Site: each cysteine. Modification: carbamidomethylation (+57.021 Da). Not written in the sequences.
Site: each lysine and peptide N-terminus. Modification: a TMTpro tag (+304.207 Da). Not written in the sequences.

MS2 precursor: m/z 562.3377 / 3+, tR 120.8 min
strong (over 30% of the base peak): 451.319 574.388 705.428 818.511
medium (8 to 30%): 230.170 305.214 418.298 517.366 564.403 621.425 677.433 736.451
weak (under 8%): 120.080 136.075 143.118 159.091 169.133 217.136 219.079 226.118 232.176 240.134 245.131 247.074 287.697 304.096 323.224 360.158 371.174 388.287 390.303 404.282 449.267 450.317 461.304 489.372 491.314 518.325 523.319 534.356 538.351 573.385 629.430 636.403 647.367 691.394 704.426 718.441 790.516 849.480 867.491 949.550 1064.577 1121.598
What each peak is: y1 = 451.32 | y2 = 564.40 | y3 = 621.43 | y4 = 736.45 | y5 = 867.49 | b1 = 418.30 | b2 = 517.37 | b3 = 574.39 | b4 = 705.43 | b5 = 818.51 | b6 = 949.55 | b7 = 1064.58 | b8 = 1121.60 | y4-H2O = 718.44 | y5-H2O = 849.48 | a1 = 390.30 | a2 = 489.37 | a4 = 677.43 | a5 = 790.52 | int. ML-CO = 217.14 | int. MD-CO = 219.08 | int. ML = 245.13 | int. MD = 247.07 | int. MDG = 304.10 | int. LMD = 360.16 | tag ion = 305.21
Possible identities:
#1 LVGMLMDGLK, probability 99%
Molecular formula: C63[13C]14H135N13[15N]4O19S2
Precursor mass error: +0.0 ppm
Intensity explained: 89%
Bonds covered: 9 of 9
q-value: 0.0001
Measured neutral mass: 1683.991 Da

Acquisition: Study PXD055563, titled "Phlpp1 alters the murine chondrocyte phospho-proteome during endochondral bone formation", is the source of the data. Species: Mus musculus. Sample details: material: chondrocytes; extract: total protein (unenriched); fraction: 12. Digested with trypsin. The instrument was Orbitrap Fusion Lumos.